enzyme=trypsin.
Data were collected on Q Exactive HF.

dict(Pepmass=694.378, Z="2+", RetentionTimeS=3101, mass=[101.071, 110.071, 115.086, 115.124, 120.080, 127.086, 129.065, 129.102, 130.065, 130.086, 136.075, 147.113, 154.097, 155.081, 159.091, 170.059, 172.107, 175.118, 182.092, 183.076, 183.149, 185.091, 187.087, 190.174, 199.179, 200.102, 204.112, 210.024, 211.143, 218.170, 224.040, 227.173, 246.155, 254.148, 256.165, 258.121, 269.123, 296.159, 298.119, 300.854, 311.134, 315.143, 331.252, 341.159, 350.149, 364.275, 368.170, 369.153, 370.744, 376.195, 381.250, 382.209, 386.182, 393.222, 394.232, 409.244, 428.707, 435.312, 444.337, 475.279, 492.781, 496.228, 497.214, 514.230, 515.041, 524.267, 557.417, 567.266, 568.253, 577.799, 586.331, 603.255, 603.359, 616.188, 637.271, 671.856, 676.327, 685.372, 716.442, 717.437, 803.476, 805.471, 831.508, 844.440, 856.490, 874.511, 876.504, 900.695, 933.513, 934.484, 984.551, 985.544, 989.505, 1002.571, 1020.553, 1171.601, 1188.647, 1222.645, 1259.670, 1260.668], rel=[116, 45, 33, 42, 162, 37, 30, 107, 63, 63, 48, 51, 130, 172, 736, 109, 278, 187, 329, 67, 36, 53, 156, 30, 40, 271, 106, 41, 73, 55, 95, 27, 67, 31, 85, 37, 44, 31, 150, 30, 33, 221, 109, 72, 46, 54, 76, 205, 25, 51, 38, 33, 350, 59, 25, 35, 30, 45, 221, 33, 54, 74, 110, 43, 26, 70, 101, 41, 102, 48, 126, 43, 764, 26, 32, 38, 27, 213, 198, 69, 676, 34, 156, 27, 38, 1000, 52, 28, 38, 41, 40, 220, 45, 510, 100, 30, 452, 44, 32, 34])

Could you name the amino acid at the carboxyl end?
Arginine, written R.

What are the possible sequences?
QAWQASLPLFAR - very strong, 99%

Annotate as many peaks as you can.
* 101.071 = a1
* 120.080 = immonium F
* 159.091 = immonium W
* 172.107 = a2
* 175.118 = y1
* 182.092 = b2-H2O
* 183.076 = b2-NH3
* 183.149 = LP-CO internal
* 200.102 = b2
* 211.143 = LP internal
* 246.155 = y2
* 258.121 = AW internal
* 315.143 = WQ internal
* 368.170 = b3-H2O
* 369.153 = b3-NH3
* 376.195 = y3-NH3
* 386.182 = b3
* 393.222 = y3
* 492.781 = y9-H2O^2+
* 496.228 = b4-H2O
* 497.214 = b4-NH3
* 567.266 = b5-H2O
* 568.253 = b5-NH3
* 586.331 = y5-NH3
* 603.359 = y5
* 685.372 = prec-H2O^2+
* 716.442 = y6
* 803.476 = y7
* 874.511 = y8
* 984.551 = y9-H2O
* 985.544 = y9-NH3
* 1002.571 = y9
* 1188.647 = y10